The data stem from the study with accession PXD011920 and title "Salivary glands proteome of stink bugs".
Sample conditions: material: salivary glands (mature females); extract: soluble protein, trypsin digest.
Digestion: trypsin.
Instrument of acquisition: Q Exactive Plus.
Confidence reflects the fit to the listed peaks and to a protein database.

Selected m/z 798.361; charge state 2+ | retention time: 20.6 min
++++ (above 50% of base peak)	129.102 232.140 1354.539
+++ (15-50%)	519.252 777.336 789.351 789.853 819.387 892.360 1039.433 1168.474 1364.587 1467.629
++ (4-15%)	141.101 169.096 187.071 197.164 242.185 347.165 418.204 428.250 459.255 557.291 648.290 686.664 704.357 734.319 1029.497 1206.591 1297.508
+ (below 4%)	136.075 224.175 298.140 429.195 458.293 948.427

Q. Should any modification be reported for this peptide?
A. Nope.

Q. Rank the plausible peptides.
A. KLGEEFDEETADGR (0.99)

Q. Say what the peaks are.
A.
m/z 187.071: internal GE
m/z 224.175: b2-H2O+
m/z 232.140: y2+
m/z 242.185: b2+
m/z 347.165: y3+
m/z 418.204: y4+
m/z 428.250: b4+
m/z 429.195: internal LGEE
m/z 519.252: y5+
m/z 557.291: b5+
m/z 648.290: y6+
m/z 704.357: b6+
m/z 734.319: y13++
m/z 777.336: y7+
m/z 789.351: prec-H2O++
m/z 789.853: prec-NH3++
m/z 819.387: b7+
m/z 892.360: y8+
m/z 948.427: b8+
m/z 1039.433: y9+
m/z 1168.474: y10+
m/z 1297.508: y11+
m/z 1354.539: y12+
m/z 1364.587: b12+
m/z 1467.629: y13+